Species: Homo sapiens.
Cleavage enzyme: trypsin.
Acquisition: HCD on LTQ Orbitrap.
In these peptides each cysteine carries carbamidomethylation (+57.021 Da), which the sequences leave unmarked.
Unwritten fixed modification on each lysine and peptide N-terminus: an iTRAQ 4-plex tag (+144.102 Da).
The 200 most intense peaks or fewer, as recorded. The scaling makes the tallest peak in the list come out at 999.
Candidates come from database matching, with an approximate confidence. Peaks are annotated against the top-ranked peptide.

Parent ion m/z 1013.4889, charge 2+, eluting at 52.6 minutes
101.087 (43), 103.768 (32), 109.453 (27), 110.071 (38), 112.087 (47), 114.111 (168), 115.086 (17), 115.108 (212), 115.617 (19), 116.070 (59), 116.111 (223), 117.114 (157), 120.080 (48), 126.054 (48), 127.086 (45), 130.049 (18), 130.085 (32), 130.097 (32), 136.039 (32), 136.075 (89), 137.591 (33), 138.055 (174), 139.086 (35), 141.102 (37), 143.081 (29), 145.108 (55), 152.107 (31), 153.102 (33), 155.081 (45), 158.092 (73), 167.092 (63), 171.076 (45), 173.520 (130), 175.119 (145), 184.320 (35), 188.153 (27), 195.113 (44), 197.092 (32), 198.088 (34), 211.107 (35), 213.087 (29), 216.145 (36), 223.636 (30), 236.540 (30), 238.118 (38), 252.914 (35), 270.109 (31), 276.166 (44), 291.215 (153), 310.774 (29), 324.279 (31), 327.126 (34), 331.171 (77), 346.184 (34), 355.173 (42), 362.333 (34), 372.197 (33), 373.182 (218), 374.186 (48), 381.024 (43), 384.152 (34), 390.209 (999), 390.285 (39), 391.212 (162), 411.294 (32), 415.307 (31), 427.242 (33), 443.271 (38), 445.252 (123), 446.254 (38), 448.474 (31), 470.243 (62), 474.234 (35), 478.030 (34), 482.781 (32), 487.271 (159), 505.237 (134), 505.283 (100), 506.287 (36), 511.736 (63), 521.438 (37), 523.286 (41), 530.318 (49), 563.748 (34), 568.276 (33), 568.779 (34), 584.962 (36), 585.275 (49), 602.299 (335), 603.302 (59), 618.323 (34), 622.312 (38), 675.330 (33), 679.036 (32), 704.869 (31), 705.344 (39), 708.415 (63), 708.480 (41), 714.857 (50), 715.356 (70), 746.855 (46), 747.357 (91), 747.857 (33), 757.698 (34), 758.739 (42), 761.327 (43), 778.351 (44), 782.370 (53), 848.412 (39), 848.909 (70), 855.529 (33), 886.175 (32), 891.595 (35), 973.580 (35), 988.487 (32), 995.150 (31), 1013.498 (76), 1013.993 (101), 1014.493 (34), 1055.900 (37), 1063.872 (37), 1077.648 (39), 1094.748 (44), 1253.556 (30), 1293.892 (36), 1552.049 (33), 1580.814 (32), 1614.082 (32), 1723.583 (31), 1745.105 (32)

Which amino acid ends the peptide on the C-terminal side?
R, arginine.

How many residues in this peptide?
Residues: 15.

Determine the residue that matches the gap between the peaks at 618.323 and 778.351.
A residue mass of 160.031, that of cysteine (C) with carbamidomethylation, matches the observed gap of 160.028.

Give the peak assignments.
m/z 175.119: y1 +R
m/z 276.166: y2 +T
m/z 390.209: y3 +N
m/z 505.237: y4 +D
m/z 618.323: y5 +L
m/z 778.351: y6 +C
m/z 848.412: y13++
m/z 216.145: b1 +A
m/z 331.171: b2 +D
m/z 487.271: b3 +R
m/z 602.299: b4 +D
m/z 511.736: b7++ +QYE
m/z 568.276: b8++ +L
m/z 158.092: y1-NH3
m/z 372.197: y3-H2O
m/z 373.182: y3-NH3
m/z 761.327: y6-NH3
m/z 470.243: b3-NH3
m/z 585.275: b4-NH3
m/z 188.153: a1
m/z 112.087: R-NH3 immonium
m/z 136.075: Y immonium
m/z 145.108: intact tag
m/z 114.111: reporter ion
m/z 115.108: reporter ion
m/z 116.111: reporter ion
m/z 117.114: reporter ion
m/z 374.186: y3-NH3 isotope
m/z 391.212: y3 isotope
m/z 568.779: b8++ isotope
m/z 603.302: b4 isotope
m/z 848.909: y13++ isotope

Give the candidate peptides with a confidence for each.
ADRDQYELLCLDNTR
Conf.: 0.99
Close rivals: none found

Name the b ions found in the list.
b1, b2, b3, b4, b7 and b8.

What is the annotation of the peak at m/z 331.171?
m/z 331.171 = b2; the first 2 residues (AD), charge 1+.